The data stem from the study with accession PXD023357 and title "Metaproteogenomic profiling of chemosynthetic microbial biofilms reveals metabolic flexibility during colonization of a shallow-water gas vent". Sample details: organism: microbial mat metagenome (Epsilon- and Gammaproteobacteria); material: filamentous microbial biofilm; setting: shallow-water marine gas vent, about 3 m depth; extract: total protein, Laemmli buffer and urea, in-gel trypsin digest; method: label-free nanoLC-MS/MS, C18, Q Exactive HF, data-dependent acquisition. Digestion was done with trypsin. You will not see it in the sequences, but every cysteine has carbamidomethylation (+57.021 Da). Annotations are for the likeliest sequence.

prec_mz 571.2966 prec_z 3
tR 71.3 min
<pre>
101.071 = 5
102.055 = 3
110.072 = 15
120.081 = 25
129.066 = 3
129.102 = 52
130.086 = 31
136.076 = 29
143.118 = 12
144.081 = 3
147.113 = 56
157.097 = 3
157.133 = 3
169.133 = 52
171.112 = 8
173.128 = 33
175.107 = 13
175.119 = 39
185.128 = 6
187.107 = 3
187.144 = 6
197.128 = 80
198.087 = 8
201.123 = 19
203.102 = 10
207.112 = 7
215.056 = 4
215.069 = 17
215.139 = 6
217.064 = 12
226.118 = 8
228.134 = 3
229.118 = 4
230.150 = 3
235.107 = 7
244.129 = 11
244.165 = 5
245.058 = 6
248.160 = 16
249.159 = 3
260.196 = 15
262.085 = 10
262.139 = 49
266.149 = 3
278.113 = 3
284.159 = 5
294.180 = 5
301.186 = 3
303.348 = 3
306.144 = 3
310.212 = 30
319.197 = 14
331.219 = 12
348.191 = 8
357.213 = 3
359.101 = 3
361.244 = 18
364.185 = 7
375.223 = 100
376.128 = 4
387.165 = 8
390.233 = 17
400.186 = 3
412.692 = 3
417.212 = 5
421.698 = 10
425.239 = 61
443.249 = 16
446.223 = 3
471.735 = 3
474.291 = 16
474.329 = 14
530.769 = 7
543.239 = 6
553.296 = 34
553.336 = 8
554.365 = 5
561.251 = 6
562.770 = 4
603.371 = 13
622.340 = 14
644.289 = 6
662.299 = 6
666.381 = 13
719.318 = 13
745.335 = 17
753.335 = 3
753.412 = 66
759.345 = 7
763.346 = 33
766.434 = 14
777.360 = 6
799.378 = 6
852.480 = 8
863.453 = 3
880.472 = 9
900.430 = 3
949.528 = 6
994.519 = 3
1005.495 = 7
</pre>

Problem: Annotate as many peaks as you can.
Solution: 147.113 y1, 248.160 y2, 319.197 y3, 390.233 y4, 553.296 y5, 666.381 y6, 753.412 y7, 852.480 y8, 949.528 y9, 203.102 b2, 446.223 b4, 662.299 b6, 763.346 b7, 129.102 y1-H2O, 130.086 y1-NH3, 230.150 y2-H2O, 301.186 y3-H2O, 187.107 y4-NH3++, 644.289 b6-H2O, 745.335 b7-H2O, 421.698 b8-H2O++, 175.107 a2, 226.118 internal AAT-H2O, 244.129 internal AAT, 266.149 internal PVS-H2O, 284.159 internal PVS, 306.144 internal YAA, 348.191 internal LYA, 364.185 internal SLY, 136.076 imm Y

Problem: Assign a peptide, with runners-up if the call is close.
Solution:
1) TTDKTDTPVSLYAATK, 0.95